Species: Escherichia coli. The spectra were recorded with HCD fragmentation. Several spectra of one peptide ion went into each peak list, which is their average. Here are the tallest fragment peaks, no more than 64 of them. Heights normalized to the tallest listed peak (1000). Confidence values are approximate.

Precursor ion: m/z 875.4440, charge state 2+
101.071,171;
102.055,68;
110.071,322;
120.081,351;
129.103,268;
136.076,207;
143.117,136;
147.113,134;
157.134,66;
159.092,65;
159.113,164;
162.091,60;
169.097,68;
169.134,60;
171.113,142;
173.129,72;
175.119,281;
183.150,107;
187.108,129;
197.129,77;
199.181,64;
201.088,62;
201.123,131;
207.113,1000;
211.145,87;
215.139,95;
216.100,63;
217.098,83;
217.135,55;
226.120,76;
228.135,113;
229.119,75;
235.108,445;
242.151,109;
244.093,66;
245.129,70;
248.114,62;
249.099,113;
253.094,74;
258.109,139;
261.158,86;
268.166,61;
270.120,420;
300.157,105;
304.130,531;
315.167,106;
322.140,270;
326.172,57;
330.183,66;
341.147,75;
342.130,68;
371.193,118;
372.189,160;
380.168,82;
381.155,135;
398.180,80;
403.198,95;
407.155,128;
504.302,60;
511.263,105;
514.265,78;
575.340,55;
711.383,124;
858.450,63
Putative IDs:
1. SFSVQETLFSLLQHN - very strong, 99%
Molecular formula: C79H120N20O25 | Theoretical neutral mass: 1748.8733 Da | Explained intensity: 63% | Protein match: Putative aminopeptidase SgcX (sgcX, P39366) | Position in protein: 2-16 | Taxon: Escherichia coli | Stretches of unproven order: S1-F2, V4-L8, S10-L11, H14-N15
Interpreted peaks:
- imm(Q), 101.071
- imm(E), 102.055
- imm(H), 110.071
- imm(F), 120.081
- SV-CO internal, 159.113
- SV-H2O internal, 169.097
- SL-CO internal, 173.129
- SV internal, 187.108
- TL-H2O internal, 197.129
- SL internal, 201.123
- a2, 207.113
- TL internal, 215.139
- b2-H2O, 217.098
- VQ internal, 228.135
- b2, 235.108
- LQ internal, 242.151
- y2-NH3, 253.094
- QE internal, 258.109
- LF internal, 261.158
- y2, 270.120
- b3-H2O, 304.130
- SVQ internal, 315.167
- b3, 322.140
- y3-H2O, 380.168
- y3-NH3, 381.155
- y3, 398.180
- b4-H2O, 403.198
- y4, 511.263
- y6, 711.383
- y7, 858.450